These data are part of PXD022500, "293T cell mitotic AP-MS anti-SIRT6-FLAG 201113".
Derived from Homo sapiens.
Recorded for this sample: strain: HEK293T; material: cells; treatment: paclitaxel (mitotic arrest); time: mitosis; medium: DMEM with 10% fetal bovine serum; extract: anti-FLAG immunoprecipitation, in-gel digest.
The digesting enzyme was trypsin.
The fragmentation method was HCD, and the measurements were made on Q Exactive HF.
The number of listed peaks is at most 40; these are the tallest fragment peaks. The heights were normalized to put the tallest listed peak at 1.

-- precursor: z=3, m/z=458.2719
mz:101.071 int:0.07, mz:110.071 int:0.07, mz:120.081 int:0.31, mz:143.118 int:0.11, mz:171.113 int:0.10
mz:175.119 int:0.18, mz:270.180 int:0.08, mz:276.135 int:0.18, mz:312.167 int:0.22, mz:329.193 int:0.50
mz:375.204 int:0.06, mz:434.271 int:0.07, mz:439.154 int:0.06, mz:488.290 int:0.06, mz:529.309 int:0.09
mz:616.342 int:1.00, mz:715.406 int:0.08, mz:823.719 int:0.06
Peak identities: 175.12 y1; 329.19 y3; 529.31 y5; 616.34 y6; 715.41 y7; 171.11 b2; 270.18 b3; 312.17 y3-NH3; 143.12 a2; 276.14 FQ internal; 375.20 VFQ internal; 488.29 VFQL internal; 101.07 immonium Q; 120.08 immonium F
Rank 1: VAVFQLVSSLPGR
ID confidence: 0.99
Modifications: none; Mass error: +4.7 ppm; Intensity explained: 92%; Protein: Tectonin beta-propeller repeat-containing protein 2 (TECPR2, O15040); Protein positions: 101-113; Order not shown by the fragments: V1-A2, F4-L6, S9-L10, P11-G12